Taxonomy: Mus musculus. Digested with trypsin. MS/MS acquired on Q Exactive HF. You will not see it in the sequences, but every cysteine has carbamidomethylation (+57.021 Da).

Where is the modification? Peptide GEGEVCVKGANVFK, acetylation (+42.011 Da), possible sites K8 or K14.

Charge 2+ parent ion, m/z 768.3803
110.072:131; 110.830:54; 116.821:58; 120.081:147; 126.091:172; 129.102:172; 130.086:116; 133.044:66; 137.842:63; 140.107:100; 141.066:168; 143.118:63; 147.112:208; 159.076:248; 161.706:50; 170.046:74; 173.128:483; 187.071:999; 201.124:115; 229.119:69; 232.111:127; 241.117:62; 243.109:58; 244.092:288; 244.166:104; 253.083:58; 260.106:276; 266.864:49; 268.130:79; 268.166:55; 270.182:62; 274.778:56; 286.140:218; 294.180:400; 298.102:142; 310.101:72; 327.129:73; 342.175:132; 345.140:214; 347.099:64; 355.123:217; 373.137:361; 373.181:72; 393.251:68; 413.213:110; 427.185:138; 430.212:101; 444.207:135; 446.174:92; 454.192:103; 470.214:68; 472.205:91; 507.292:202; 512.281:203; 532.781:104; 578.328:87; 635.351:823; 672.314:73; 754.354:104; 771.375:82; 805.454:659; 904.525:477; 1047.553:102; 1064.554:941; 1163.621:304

A fit to y1 at 147.112, y2 at 294.180 and y6 at 635.351 is obtained with K8 and not with K14. The site of modification is K8; the peptide is GEGEVCVK(ac)GANVFK.

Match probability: 99%
Fragment annotation:
187.07: b2
1064.55: y9
635.35: y6
805.45: y7
904.53: y8
294.18: y2
373.14: b4
1163.62: y10
244.09: b3
260.11: int. VC
159.08: a2
286.14: int. GEV
355.12: b4-H2O
345.14: a4
147.11: y1
507.29: y4
126.09: imm. K(ac)-NH3
129.10: y1-H2O
120.08: imm. F
444.21: a5
342.18: int. GANV
232.11: int. VC-CO
130.09: y1-NH3
201.12: int. EV-CO
413.21: int. K(ac)GAN
532.78: y9++
454.19: b5-H2O
430.21: int. CVK(ac)
472.21: b5
578.33: y5
268.13: int. GEV-H2O
229.12: int. EV
393.25: y3
133.04: imm. C(cam)
143.12: imm. K(ac)
270.18: int. VK(ac)
243.11: int. GAN